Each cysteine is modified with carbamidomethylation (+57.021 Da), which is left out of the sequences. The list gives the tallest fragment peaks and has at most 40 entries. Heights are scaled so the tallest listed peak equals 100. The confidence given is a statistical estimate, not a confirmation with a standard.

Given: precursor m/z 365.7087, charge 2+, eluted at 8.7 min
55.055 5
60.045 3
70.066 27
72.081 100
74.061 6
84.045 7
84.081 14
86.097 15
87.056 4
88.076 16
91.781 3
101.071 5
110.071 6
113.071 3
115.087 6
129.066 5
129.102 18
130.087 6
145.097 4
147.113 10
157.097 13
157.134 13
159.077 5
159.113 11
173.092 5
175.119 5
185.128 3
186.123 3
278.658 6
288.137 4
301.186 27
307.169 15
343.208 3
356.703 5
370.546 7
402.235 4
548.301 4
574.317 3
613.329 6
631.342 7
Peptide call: VGTATPGK (confidence 99%)
PTMs: none
Precursor mass error: +1.0 ppm
Explained intensity: 69%
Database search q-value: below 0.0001
Assigned peaks: 70.066 -> imm(P); 72.081 -> imm(V); 74.061 -> imm(T); 84.081 -> imm(K-NH3); 129.102 -> a2; 130.087 -> y1-NH3; 145.097 -> int(TA-CO); 147.113 -> y1; 157.097 -> b2; 159.077 -> int(GT); 173.092 -> int(TA); 186.123 -> y2-H2O; 278.658 -> y6-H2O^2; 301.186 -> y3; 307.169 -> y7-H2O^2; 356.703 -> parent-H2O^2; 402.235 -> y4; 574.317 -> y6; 613.329 -> y7-H2O; 631.342 -> y7

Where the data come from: The analysed material came from Mus musculus. Retinal proteomes of inherited retinal degeneration mouse models were compared with age- and sex-matched wild-type mice to find shared disease pathways and possible drug targets in retinitis pigmentosa. This set holds the rd10 cohort reared in darkness to postnatal day 28, then moved to cyclic light and sampled at postnatal day 38, with 6 rd10 and 6 wild-type retinas analysed by data-dependent acquisition. Experimental condition: material: retina; genotype: Pde6b rd10 homozygous; health: retinitis pigmentosa model; time: postnatal day 38; setting: dark rearing to postnatal day 28, then cyclic light rearing for 9 days; sex: female. Enzyme used for proteolysis: trypsin. Run on Q Exactive, fragmented with HCD.